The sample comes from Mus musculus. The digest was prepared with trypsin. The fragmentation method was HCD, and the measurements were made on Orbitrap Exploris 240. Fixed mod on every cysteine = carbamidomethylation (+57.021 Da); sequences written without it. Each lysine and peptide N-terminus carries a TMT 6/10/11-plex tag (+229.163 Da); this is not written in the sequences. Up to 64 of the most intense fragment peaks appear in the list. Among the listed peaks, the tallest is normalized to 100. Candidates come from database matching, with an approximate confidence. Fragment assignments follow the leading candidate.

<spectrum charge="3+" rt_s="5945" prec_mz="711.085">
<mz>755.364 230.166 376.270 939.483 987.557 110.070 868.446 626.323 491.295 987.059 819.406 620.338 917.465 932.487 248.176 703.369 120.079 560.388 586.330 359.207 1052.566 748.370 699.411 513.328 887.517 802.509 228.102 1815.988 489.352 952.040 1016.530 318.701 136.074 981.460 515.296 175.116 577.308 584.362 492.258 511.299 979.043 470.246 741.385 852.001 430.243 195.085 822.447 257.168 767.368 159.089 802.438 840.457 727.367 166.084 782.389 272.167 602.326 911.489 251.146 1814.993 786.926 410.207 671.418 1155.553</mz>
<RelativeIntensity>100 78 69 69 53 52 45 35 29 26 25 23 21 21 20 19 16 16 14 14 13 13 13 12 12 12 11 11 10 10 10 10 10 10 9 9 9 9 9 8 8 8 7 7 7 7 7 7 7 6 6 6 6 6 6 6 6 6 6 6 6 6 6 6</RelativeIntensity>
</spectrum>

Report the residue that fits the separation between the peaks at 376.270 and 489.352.
The distance between the peaks is 113.082, which fits the residue mass of leucine or isoleucine (L/I), 113.084.

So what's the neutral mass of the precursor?
(m/z − 1.00728) × 3 = 2130.233 Da.

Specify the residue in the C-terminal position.
K, lysine.

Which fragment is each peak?
cleaved tag	230.166
y_1	376.270
b_6	819.406
b_7	932.487
immonium F	120.079
y_3	560.388
b_1	359.207
b_5	748.370
y_5	802.509
y_2	489.352
b_3	577.308
b_2	430.243
y_4-18	671.418

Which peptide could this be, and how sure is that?
EAFGNALLQRLEALK
Probability correct: 99%

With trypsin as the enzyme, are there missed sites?
1 found, after R10.

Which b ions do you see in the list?
b1, b2, b3, b5, b6 and b7.

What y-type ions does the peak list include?
y1, y2, y3 and y5.

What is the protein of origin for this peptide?
GSK3B-interacting protein (Gskip, Q8BGR8), residues 120 to 134.